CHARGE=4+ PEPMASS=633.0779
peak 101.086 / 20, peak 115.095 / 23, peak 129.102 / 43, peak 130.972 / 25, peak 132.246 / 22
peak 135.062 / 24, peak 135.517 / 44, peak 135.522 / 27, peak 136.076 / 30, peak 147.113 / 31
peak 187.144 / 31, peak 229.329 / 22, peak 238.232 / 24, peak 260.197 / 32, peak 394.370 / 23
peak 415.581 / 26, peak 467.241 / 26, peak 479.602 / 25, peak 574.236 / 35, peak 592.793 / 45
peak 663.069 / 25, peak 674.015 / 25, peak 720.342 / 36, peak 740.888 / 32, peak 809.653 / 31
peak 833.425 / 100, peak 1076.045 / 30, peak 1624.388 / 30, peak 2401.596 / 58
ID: KWRVENQENVSNLVIDDTELK
Estimated confidence: 0.90
Molecular formula: C109H177N31O38
Theoretical neutral mass: 2528.2871 Da
Error: -1.8 ppm
Bond coverage: 5 of 20
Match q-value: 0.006
Taxon: Mus musculus
Stretches of unproven order: K1-N9, V10-V14, D16-E19
Peak assignments:
mz,ion
129.102,y(1)-18
147.113,y(1)
260.197,y(2)
592.793,b(9)^2+
720.342,y(6)
833.425,y(7)

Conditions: The biological material was derived from Mus musculus. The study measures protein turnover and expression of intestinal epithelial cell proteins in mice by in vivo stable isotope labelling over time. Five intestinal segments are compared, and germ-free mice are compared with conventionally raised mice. Sample conditions: fraction: SAX fraction pH 3. The sample was digested using trypsin. Precursors were fragmented using HCD.